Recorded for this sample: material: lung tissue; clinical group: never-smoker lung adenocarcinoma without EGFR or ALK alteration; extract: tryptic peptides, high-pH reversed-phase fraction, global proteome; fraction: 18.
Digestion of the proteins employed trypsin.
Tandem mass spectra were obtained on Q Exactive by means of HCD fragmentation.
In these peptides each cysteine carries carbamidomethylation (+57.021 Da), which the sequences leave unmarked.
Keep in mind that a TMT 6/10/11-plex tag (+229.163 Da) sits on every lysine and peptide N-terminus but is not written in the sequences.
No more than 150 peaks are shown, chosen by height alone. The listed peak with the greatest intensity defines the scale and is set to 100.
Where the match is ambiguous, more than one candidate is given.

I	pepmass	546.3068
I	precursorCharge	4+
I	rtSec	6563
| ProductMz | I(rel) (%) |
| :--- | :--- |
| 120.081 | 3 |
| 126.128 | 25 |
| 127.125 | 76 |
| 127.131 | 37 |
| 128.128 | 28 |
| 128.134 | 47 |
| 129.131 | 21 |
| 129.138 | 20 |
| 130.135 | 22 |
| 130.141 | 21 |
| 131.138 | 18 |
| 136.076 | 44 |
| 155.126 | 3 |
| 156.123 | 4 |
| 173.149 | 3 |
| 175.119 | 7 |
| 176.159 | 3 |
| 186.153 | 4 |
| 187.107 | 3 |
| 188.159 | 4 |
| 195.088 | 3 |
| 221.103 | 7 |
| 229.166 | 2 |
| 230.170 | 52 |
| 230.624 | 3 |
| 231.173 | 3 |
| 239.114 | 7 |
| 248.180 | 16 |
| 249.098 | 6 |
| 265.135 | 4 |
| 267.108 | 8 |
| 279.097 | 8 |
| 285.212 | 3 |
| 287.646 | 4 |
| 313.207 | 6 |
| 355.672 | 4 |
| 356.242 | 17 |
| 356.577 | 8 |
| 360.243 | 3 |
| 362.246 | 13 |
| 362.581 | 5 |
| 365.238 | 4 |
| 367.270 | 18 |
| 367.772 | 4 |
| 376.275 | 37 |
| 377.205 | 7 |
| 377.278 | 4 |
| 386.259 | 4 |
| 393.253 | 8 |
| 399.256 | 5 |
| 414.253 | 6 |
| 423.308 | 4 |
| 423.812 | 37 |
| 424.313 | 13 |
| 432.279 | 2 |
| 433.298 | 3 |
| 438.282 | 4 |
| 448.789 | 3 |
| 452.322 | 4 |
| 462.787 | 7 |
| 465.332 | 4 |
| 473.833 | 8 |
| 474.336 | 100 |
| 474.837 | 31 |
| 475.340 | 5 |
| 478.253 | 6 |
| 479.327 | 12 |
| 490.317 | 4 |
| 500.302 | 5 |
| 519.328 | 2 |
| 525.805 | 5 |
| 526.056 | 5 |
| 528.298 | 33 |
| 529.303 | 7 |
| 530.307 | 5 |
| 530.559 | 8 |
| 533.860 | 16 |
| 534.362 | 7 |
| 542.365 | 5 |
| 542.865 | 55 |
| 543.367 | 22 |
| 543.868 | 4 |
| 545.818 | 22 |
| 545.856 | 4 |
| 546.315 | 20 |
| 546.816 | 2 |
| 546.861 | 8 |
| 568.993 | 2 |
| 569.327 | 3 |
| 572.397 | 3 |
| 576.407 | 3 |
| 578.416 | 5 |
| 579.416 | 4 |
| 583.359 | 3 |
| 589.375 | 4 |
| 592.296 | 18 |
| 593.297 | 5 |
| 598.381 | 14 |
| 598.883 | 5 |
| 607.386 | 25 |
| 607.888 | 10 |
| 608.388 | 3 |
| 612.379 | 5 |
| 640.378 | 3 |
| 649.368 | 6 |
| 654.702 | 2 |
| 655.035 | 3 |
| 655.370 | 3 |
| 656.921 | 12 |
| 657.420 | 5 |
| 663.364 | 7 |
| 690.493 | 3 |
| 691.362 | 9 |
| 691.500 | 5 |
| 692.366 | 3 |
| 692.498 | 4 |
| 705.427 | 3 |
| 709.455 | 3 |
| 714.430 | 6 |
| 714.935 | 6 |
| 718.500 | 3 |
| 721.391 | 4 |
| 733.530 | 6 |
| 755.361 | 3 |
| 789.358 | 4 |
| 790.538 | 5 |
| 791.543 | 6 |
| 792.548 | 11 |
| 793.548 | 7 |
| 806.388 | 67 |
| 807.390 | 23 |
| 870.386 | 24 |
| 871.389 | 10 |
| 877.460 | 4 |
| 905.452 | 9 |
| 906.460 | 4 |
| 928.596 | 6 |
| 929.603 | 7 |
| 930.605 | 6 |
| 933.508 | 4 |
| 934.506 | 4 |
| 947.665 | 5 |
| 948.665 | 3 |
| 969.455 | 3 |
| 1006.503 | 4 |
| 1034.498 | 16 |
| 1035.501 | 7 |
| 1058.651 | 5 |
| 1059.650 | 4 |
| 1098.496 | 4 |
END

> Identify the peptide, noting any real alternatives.
1. M(+15.99)TNYDVEHTIKK (99%)

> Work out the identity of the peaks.
376.275 -> y(1); 733.530 -> y(2); 367.270 -> y(2)^2; 423.812 -> y(3)^2; 947.665 -> y(4); 474.336 -> y(4)^2; 542.865 -> y(5)^2; 362.246 -> y(5)^3; 607.386 -> y(6)^2; 656.921 -> y(7)^2; 438.282 -> y(7)^3; 714.430 -> y(8)^2; 568.993 -> y(10)^3; 377.205 -> b(1); 478.253 -> b(2); 592.296 -> b(3); 755.361 -> b(4); 870.386 -> b(5); 969.455 -> b(6); 1098.496 -> b(7); 465.332 -> y(4)-H2O^2; 533.860 -> y(5)-H2O^2; 598.381 -> y(6)-H2O^2; 705.427 -> y(8)-H2O^2; 414.253 -> b(2)-CH4SO; 528.298 -> b(3)-CH4SO; 691.362 -> b(4)-CH4SO; 806.388 -> b(5)-CH4SO; 905.452 -> b(6)-CH4SO; 1034.498 -> b(7)-CH4SO; 530.307 -> precursor-CH4SO^4; 221.103 -> HT-H2O internal; 239.114 -> HT internal; 249.098 -> EH-H2O internal; 267.108 -> EH internal; 279.097 -> YD internal; 572.397 -> TIK internal; 709.455 -> HTIK internal; 136.076 -> imm. Y; 230.170 -> intact tag; 126.128 -> reporter ion; 127.125 -> reporter ion; 127.131 -> reporter ion; 128.128 -> reporter ion; 128.134 -> reporter ion; 129.131 -> reporter ion; 129.138 -> reporter ion; 130.135 -> reporter ion; 130.141 -> reporter ion; 131.138 -> reporter ion; 231.173 -> intact tag iso1; 362.581 -> y(5)^3 iso1; 367.772 -> y(2)^2 iso1; 377.278 -> y(1) iso1; 424.313 -> y(3)^2 iso1; 474.837 -> y(4)^2 iso1; 475.340 -> y(4)^2 iso2; 529.303 -> b(3)-CH4SO iso1; 530.559 -> precursor-CH4SO^4 iso1; 534.362 -> y(5)-H2O^2 iso1; 543.367 -> y(5)^2 iso1; 543.868 -> y(5)^2 iso2; 569.327 -> y(10)^3 iso1; 593.297 -> b(3) iso1; 598.883 -> y(6)-H2O^2 iso1; 607.888 -> y(6)^2 iso1; 608.388 -> y(6)^2 iso2; 657.420 -> y(7)^2 iso1; 692.366 -> b(4)-CH4SO iso1; 714.935 -> y(8)^2 iso1; 807.390 -> b(5)-CH4SO iso1; 871.389 -> b(5) iso1; 906.460 -> b(6)-CH4SO iso1; 948.665 -> y(4) iso1; 1035.501 -> b(7)-CH4SO iso1

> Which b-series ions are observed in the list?
b1, b2, b3, b4, b5, b6 and b7.

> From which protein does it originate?
Annexin A6 (ANXA6, P08133), residues 569 to 580.

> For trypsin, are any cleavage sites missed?
No cut occurred after K11, so the count is 1.

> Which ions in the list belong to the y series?
y1, y2, y3, y4, y5, y6, y7, y8 and y10.